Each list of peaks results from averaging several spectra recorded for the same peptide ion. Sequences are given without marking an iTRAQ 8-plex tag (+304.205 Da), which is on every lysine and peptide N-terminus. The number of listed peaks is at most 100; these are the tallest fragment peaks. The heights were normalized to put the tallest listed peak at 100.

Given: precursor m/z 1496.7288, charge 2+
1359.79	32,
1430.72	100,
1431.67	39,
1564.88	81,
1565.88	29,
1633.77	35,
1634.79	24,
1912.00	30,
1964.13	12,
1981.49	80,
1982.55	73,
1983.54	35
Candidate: QYNLDNMMDGFYIAPAFMDK
Posterior probability: 0.60
Peaks accounted for:
y9	1359.79
b11	1633.77
b11 iso1	1634.79
b14-NH3	1964.13

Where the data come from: Species of origin: Arabidopsis thaliana. The method of fragmentation was CID. MS2 resolution: low (0.5 m/z tolerance).